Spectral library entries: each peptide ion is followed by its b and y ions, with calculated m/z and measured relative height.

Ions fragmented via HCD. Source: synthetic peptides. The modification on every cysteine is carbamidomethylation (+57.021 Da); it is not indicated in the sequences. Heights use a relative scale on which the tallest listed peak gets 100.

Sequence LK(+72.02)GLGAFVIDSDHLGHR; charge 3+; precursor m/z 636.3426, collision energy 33
175.119	27	y1
310.175	9	y5²⁺
312.178	6	y2
314.207	40	b2
369.199	26	y3
371.229	43	b3
411.204	10	y7²⁺
468.718	8	y8²⁺
482.283	16	y4
484.313	2	b4
525.260	17	y9²⁺
574.794	14	y10²⁺
612.372	5	b6
619.342	39	y5
648.328	19	y11²⁺
683.847	9	y12²⁺
712.357	33	y13²⁺
713.372	7	b13²⁺
734.369	13	y6
759.440	6	b7
768.900	8	y14²⁺
797.410	37	y15²⁺
798.425	8	b15²⁺
821.401	37	y7
858.508	3	b8
897.468	9	y16²⁺
936.428	85	y8
1049.512	100	y9
1148.581	44	y10
1295.649	23	y11
1366.686	3	y12
1423.708	7	y13
1425.737	2	b13

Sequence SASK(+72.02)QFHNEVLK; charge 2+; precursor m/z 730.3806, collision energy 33
147.113	100	y1
159.076	45	b2
246.108	7	b3
260.197	92	y2
359.265	21	y3
446.225	11	b4
488.308	19	y4
551.252	28	b9²⁺
574.283	12	b5
602.351	51	y5
607.830	32	y9²⁺
651.346	88	y10²⁺
686.865	14	y11²⁺
721.352	12	b6
739.410	76	y6
858.410	22	b7
886.478	86	y7
972.453	18	b8
1014.537	70	y8
1101.496	75	b9
1200.564	77	b10
1214.653	23	y9
1301.685	35	y10
1313.648	32	b11

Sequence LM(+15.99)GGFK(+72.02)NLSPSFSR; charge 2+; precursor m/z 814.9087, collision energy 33
175.119	20	y1
261.127	22	b2
262.151	12	y2
318.148	8	b3
375.170	6	b4
409.219	11	y3
496.251	5	y4
522.238	3	b5
593.304	92	y5
680.336	93	y6
722.354	5	b6
793.420	35	y7
836.397	7	b7
907.463	78	y8
949.481	4	b8
1036.513	7	b9
1107.579	51	y9
1254.648	16	y10
1311.669	19	y11
1368.691	100	y12

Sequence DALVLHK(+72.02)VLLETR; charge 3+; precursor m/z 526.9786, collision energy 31
175.119	38	y1
187.071	84	b2
276.167	69	y2
300.155	45	b3
399.224	28	b4
405.209	36	y3
425.245	3	b7²⁺
465.785	2	y7²⁺
512.308	9	b5
518.293	100	y4
534.314	70	y8²⁺
590.856	58	y9²⁺
631.377	67	y5
640.390	43	y10²⁺
649.367	2	b6
696.932	64	y11²⁺
730.446	30	y6
732.451	11	y12²⁺
849.483	10	b7
930.562	47	y7
948.551	14	b8
1061.635	4	b9
1067.621	14	y8
1174.719	3	b10
1180.705	8	y9

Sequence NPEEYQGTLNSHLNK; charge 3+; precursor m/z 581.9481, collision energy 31
131.081	47	y2²⁺
147.113	100	y1
212.103	37	b2
256.153	4	y4²⁺
261.156	40	y2
299.669	8	y5²⁺
341.146	20	b3
356.690	5	y6²⁺
374.240	31	y3
413.233	20	y7²⁺
463.756	6	y8²⁺
470.188	20	b4
492.267	31	y9²⁺
511.299	31	y4
556.296	6	y10²⁺
598.331	41	y5
633.251	17	b5
637.828	9	y11²⁺
702.349	13	y12²⁺
712.374	66	y6
742.344	18	b13²⁺
761.310	5	b6
766.871	2	y13²⁺
799.366	3	b14²⁺
815.397	11	y14²⁺
818.332	6	b7
825.458	43	y7
919.379	3	b8
926.505	23	y8
983.527	38	y9
1111.585	5	y10
1233.538	1	b11
1274.649	5	y11

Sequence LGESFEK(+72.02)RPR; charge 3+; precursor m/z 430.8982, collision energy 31
171.113	8	b2
175.119	3	y1
272.172	5	y2
300.155	1	b3
314.698	10	y4²⁺
379.219	2	y5²⁺
428.273	1	y3
452.754	4	y6²⁺
496.270	22	y7²⁺
558.788	1	b9²⁺
560.791	24	y8²⁺
589.302	100	y9²⁺
628.389	1	y4
757.432	1	y5
904.500	1	y6
991.532	1	y7

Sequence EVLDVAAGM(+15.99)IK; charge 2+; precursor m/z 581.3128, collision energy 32
147.113	35	y1
229.118	100	b2
260.197	7	y2
342.202	5	b3
353.202	3	y7²⁺
407.232	5	y3
457.229	15	b4
464.254	26	y4
535.291	37	y5
556.298	2	b5
606.328	78	y6
705.396	35	y7
755.393	1	b8
820.423	40	y8
902.429	1	b9
933.507	45	y9
1032.576	1	y10

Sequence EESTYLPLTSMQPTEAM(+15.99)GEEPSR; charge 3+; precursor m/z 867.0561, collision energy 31
175.119	18	y1
259.092	15	b2
262.151	7	y2
346.124	12	b3
359.204	46	y3
446.695	1	y8²⁺
488.246	29	y4
610.267	45	y11²⁺
617.289	3	y5
674.310	29	y6
723.320	19	b6
783.332	2	y14²⁺
820.372	5	b7
821.346	21	y7
890.398	4	y16²⁺
892.383	29	y8
933.456	1	b8
938.924	5	y17²⁺
995.466	5	y18²⁺
1021.425	17	y9
1121.536	1	b10
1122.473	11	y10
1127.522	1	y20²⁺
1219.526	100	y11
1235.559	1	y22²⁺
1347.584	5	y12
1478.625	4	y13
1565.657	2	y14
1578.736	1	b14
1666.705	2	y15

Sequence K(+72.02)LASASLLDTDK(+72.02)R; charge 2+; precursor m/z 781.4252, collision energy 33
175.119	20	y1
314.207	32	b2
375.235	48	y2
385.245	42	b3
472.277	4	b4
490.262	2	y3
591.310	24	y4
706.337	20	y5
819.421	28	y6
932.505	18	y7
1019.537	46	y8
1090.574	28	y9
1177.606	65	y10
1248.643	100	y11
1361.727	14	y12

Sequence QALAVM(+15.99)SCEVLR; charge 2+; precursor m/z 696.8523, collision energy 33
175.119	66	y1
200.103	87	b2
288.203	32	y2
313.187	100	b3
384.224	25	b4
387.271	23	y3
483.293	4	b5
516.314	13	y4